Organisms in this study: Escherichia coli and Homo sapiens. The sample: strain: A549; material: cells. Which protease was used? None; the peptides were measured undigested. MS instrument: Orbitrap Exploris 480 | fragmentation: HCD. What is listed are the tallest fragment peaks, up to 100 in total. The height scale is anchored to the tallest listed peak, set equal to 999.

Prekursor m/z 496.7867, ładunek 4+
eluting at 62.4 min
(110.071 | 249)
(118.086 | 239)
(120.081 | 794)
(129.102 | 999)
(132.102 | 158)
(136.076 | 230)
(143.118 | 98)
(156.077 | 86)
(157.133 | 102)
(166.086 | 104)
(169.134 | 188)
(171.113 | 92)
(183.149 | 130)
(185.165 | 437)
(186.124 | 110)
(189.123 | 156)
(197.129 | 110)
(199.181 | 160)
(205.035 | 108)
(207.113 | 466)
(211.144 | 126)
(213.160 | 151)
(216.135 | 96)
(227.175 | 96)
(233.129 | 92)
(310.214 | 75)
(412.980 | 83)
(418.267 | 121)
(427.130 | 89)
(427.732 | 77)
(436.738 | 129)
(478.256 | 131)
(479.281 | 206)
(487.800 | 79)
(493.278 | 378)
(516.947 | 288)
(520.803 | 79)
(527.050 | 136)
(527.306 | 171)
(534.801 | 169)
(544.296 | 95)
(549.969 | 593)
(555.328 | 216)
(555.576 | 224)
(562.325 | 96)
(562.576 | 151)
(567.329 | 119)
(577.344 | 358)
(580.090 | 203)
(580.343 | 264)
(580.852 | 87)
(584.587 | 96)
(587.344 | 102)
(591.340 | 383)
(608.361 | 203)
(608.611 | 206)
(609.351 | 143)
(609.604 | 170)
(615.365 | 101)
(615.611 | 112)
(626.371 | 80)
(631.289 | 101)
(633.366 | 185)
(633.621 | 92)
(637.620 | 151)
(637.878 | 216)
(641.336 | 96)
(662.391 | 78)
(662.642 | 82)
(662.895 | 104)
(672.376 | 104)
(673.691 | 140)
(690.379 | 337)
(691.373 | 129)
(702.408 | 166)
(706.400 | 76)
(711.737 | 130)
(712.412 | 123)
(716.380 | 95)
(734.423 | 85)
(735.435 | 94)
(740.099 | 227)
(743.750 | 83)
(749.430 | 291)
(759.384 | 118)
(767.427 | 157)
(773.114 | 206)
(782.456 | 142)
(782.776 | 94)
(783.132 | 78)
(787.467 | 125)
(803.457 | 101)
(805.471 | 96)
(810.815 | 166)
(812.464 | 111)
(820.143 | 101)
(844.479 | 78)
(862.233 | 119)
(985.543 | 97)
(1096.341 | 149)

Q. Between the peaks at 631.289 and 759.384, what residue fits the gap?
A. They sit 128.095 apart, and that matches lysine (K) (residue mass 128.095).

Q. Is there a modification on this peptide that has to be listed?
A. No, none.

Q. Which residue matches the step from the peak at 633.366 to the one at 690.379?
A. The residue matching the gap of 57.013 is glycine (G), residue mass 57.021.

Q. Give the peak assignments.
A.
120.081 b2-NH3 2+
132.102 y1
418.267 y4
427.732 b7-H2O 2+
436.738 b7 2+
493.278 b8 2+
591.340 b10 2+
631.289 b5
633.366 y6
672.376 y7-H2O
690.379 y7
759.384 b6
803.457 y8
985.543 b8

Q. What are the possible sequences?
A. RVDEMKILPVLGSQTGKI, 98%

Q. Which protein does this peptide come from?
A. Dual specificity protein phosphatase 12 (DUSP12, Q9UNI6, Homo sapiens), residues 323 to 340.

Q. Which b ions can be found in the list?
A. b5, b6, b7, b8 and b10.

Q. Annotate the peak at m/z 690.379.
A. That peak, m/z 690.379, is y7: the last 7 residues (GSQTGKI), charge 1+.